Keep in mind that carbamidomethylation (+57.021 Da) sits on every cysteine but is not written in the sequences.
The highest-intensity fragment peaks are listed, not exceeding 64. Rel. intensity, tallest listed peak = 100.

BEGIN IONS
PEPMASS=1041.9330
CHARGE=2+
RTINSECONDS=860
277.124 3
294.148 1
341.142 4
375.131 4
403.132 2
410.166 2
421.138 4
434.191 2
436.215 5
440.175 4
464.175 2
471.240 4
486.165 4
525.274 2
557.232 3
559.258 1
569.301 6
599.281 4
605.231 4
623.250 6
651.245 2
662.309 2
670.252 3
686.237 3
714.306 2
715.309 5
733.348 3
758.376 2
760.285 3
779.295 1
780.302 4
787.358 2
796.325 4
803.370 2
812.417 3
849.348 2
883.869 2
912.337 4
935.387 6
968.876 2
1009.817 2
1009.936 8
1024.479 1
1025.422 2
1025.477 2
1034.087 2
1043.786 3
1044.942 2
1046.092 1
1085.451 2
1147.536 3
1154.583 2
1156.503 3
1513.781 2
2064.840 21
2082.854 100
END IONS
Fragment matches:
ion	m/z
y2-NH3	277.124
y2	294.148
y4	436.215
b4	464.175
y5	599.281
b6-NH3	651.245
y6	714.306
b8-NH3	779.295
b8	796.325
y17²⁺	883.869
y19-H2O²⁺	968.876
y10	1085.451
y11	1156.503
prec	2082.854
Candidate: QSTM[+15.9949]GFGAMAADNADYAAM[+15.9949]K
Estimated probability: 90%
Modifications: oxidation on M4 and oxidation on M19
Molecular formula: C85H131N23O32S3
Calculated monoisotopic mass: 2081.8493 Da
Precursor mass error: +1.0 ppm
Backbone bonds with an ion: 9 of 19
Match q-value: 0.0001
Protein's organism: Akkermansia muciniphila
Precursor neutral mass: 2081.851 Da
Stretches of unproven order: Q1-T3, G5-A8, A11-A14, M19-K20

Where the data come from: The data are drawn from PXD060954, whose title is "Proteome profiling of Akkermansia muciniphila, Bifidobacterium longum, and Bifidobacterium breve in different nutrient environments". Organism of origin: Akkermansia muciniphila ATCC BAA-835. Experimental condition: strain: ATCC BAA-835; treatment: monoculture; medium: BHI base medium; material: cell pellet; time: 24 h. Peptides were produced with trypsin as the protease. The peptides were measured on timsTOF Pro.